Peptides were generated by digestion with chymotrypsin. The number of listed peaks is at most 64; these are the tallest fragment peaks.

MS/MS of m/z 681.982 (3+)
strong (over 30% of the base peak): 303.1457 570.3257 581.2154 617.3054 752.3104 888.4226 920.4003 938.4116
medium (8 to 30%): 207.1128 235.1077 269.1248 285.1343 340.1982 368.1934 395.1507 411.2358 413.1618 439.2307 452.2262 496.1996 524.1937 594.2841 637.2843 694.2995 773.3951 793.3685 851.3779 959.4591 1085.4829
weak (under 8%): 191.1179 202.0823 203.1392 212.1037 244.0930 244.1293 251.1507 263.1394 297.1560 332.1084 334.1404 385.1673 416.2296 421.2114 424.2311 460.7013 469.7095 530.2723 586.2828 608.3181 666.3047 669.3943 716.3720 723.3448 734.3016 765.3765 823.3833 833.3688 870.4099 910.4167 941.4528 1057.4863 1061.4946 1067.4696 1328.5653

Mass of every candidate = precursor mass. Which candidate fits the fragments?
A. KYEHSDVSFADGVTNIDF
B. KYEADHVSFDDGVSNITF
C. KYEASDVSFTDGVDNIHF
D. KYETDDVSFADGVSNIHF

D, namely KYETDDVSFADGVSNIHF. Ion matches (b and y): 2 for A, 1 for B, 6 for C and 16 for D.

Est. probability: 99%
Interpreted peaks: 202.0823: internal-SN | 207.1128: internal-SF-CO | 235.1077: internal-SF | 244.0930: internal-ADG | 244.1293: internal-GVS | 251.1507: internal-IH | 285.1343: y2-H2O | 303.1457: y2 | 332.1084: internal-TDD | 334.1404: internal-FAD | 416.2296: y3 | 421.2114: b3 | 452.2262: internal-SNIH | 460.7013: b8-H2O++ | 469.7095: b8++ | 530.2723: y4 | 617.3054: y5 | 637.2843: b5 | 716.3720: y6 | 734.3016: b6-H2O | 752.3104: b6 | 773.3951: y7 | 823.3833: a7 | 833.3688: b7-H2O | 851.3779: b7 | 870.4099: y8-H2O | 888.4226: y8 | 910.4167: a8 | 920.4003: b8-H2O | 938.4116: b8 | 941.4528: y9-H2O | 959.4591: y9 | 1057.4863: a9 | 1067.4696: b9-H2O | 1085.4829: b9 | 1328.5653: b12